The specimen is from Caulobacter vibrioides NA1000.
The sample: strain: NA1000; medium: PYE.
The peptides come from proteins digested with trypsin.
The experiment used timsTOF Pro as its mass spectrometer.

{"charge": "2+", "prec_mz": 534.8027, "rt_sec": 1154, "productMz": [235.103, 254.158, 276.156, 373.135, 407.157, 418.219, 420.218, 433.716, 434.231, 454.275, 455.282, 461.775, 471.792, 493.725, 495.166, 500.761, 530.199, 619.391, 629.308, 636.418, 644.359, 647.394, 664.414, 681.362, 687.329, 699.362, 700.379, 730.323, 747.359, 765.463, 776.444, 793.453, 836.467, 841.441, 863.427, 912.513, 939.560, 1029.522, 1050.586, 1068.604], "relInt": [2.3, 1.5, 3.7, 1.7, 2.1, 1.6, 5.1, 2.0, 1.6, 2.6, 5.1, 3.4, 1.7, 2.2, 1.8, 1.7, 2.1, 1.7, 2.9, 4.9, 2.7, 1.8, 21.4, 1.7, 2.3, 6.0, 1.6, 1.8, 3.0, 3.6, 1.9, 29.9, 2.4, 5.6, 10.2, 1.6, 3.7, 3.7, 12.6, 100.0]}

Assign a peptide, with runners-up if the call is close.
RPLSPIEKE - 95%

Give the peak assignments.
276.16 y2 | 912.51 y8 | 254.16 b2 | 454.28 b4 | 664.41 b6 | 793.45 b7 | 647.39 b6-17 | 776.44 b7-17 | 636.42 a6 | 765.46 a7 | 1068.60 precursor

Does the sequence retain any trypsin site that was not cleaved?
1, on the C-terminal side of K8.

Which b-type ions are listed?
b2, b4, b6 and b7.

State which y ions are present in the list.
y2 and y8.

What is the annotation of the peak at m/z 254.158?
That's b2 at m/z 254.158, in other words the first 2 residues (RP), charge 1+.